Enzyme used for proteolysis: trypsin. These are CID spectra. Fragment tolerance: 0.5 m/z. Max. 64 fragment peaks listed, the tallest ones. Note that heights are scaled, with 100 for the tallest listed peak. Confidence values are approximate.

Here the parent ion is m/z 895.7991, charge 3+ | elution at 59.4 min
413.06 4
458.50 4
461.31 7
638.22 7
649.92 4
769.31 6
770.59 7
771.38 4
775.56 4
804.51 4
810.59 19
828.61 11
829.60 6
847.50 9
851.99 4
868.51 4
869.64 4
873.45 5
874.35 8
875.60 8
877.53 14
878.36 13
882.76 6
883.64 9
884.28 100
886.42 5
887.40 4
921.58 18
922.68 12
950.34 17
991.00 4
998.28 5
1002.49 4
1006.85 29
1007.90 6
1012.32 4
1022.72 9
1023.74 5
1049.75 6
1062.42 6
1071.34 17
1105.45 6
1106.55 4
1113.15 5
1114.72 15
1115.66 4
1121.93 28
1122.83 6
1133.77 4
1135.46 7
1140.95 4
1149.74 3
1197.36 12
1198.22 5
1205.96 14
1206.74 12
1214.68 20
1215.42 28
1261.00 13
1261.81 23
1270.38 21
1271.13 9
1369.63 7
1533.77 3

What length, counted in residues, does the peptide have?
22 amino acid residues.

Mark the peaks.
461.31 (y8²⁺) | 649.92 (y11²⁺) | 769.31 (b6-H2O) | 770.59 (y13²⁺) | 884.28 (b7-H2O) | 921.58 (y8) | 922.68 (y8 iso1) | 950.34 (y16²⁺) | 1006.85 (y17²⁺) | 1022.72 (y9) | 1023.74 (y9 iso1) | 1049.75 (b17²⁺) | 1071.34 (y18²⁺) | 1121.93 (y19²⁺) | 1149.74 (b19²⁺) | 1197.36 (b20-H2O²⁺) | 1205.96 (b20²⁺ or y20-H2O²⁺) | 1214.68 (y20²⁺) | 1270.38 (b21²⁺) | 1369.63 (b11-H2O)

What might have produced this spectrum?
{"EQWTELDEDKLYLTPHVEAIKK": "99%"}